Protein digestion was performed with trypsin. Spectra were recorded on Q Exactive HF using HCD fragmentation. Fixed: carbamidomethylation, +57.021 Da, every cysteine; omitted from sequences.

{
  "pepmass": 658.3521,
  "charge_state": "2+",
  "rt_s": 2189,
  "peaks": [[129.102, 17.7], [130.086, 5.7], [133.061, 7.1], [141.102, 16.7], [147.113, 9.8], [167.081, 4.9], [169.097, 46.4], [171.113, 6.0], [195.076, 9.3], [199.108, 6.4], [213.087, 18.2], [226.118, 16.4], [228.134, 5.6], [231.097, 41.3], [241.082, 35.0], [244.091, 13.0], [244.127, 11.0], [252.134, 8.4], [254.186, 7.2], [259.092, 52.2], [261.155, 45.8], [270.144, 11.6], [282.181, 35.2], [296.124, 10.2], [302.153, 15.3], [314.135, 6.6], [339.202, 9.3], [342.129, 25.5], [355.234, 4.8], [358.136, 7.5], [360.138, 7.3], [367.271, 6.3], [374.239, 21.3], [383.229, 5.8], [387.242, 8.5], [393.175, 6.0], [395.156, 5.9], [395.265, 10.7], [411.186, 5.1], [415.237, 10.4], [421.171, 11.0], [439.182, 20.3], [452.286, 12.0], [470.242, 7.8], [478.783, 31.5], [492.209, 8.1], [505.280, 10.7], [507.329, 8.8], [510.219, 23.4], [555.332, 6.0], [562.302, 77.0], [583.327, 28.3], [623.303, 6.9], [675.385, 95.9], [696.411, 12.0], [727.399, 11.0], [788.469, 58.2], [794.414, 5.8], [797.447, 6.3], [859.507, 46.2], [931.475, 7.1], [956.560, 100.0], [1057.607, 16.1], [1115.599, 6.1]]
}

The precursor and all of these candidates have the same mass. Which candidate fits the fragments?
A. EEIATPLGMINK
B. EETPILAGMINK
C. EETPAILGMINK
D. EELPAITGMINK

Choose C, EETPAILGMINK. Matched b and y ions per candidate: 8 for A, 11 for B, 13 for C and 7 for D.

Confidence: 99%
Fragment assignments: y1-H2O (129.102), y1-NH3 (130.086), internal PA-CO (141.102), y1 (147.113), internal PA (169.097), internal LG (171.113), internal TP (199.108), internal IN (228.134), a2 (231.097), b2-H2O (241.082), y2-NH3 (244.127), internal TPA-H2O (252.134), b2 (259.092), y2 (261.155), internal TPA (270.144), internal PAI (282.181), internal LGM (302.153), b3-H2O (342.129), internal AILG (355.234), b3 (360.138), y3 (374.239), internal TPAI (383.229), internal PAIL (395.265), internal ILGM (415.237), b4-H2O (439.182), internal PAILG (452.286), y9++ (478.783), y4 (505.280), b5-H2O (510.219), y5 (562.302), internal PAILGM (583.327), b6-H2O (623.303), y6 (675.385), y7 (788.469), y8 (859.507), y9 (956.560), y10 (1057.607)